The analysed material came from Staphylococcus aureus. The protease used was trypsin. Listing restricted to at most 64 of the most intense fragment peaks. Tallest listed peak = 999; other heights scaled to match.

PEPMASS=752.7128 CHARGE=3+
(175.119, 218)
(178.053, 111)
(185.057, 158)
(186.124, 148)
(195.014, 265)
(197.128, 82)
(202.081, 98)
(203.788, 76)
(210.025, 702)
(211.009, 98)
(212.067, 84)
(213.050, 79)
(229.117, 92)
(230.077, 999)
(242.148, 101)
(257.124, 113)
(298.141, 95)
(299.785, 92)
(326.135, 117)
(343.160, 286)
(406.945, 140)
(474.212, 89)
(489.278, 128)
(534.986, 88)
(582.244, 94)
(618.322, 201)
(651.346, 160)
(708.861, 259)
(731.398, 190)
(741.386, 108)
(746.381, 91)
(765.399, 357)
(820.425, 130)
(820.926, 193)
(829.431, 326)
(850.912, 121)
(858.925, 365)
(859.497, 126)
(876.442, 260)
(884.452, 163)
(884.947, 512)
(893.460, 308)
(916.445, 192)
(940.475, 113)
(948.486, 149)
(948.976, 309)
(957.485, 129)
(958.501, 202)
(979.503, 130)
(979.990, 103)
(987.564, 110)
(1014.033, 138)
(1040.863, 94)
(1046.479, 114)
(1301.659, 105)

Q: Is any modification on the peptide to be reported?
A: No, none to report.

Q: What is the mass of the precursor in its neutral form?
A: In daltons, 2255.117, from (m/z − 1.00728) × 3.

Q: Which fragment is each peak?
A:
175.119 → y1
489.278 → y4
618.322 → y5
731.398 → y6
859.497 → y7
987.564 → y8
1301.659 → y11
651.346 → y11^2+
708.861 → y12^2+
765.399 → y13^2+
829.431 → y14^2+
893.460 → y15^2+
957.485 → y16^2+
1014.033 → y17^2+
230.077 → b2
343.160 → b3
820.425 → y14-H2O^2+
820.926 → y14-NH3^2+
884.452 → y15-H2O^2+
884.947 → y15-NH3^2+
948.486 → y16-H2O^2+
948.976 → y16-NH3^2+
212.067 → b2-H2O
213.050 → b2-NH3
326.135 → b3-NH3
582.244 → b5-NH3
202.081 → a2
186.124 → int(GK)
229.117 → int(LD)
242.148 → int(LQ)
257.124 → int(QQ)

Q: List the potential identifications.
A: DNLQQQLDANEQKIEEGKR, 99%

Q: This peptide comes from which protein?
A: Aminoacyltransferase FemA (femA, P0A0A5), residues 284 to 302; the same sequence is also encoded elsewhere (other genes: 2).